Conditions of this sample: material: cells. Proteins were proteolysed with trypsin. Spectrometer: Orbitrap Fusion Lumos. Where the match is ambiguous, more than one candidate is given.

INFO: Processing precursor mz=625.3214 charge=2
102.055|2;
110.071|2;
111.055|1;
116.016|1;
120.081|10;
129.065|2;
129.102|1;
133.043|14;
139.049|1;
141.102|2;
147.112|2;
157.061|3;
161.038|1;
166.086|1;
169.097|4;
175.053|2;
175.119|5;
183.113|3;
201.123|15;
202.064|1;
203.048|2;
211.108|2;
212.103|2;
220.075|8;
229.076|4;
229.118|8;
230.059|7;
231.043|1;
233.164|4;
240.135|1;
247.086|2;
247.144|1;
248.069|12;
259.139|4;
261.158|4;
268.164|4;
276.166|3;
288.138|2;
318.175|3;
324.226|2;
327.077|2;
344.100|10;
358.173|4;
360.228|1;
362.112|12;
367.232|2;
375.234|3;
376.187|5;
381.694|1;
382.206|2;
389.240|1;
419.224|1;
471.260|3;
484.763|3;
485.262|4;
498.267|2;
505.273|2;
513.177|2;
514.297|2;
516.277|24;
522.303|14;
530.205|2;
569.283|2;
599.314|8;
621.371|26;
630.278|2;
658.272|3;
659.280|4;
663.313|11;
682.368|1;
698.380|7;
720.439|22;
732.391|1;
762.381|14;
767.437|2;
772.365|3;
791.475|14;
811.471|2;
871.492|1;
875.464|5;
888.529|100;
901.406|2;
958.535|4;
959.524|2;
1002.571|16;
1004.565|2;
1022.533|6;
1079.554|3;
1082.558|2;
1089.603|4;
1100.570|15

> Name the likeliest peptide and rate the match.
C[+57.0215]SNPAVVFVTR (prob. 99%)

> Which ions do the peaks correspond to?
175.119 y1; 276.166 y2; 375.234 y3; 522.303 y4; 621.371 y5; 720.439 y6; 791.475 y7; 888.529 y8; 1002.571 y9; 1089.603 y10; 248.069 b2; 362.112 b3; 530.205 b5; 259.139 y2-17; 505.273 y4-17; 230.059 b2-18; 344.100 b3-18; 513.177 b5-17; 133.043 a1; 220.075 a2; 141.102 int(PA-28); 169.097 int(PA); 183.113 int(VT-18); 201.123 int(VT); 212.103 int(NP); 247.144 int(VF); 268.164 int(PAV); 367.232 int(PAVV); 382.206 int(NPAV); 120.081 imm(F)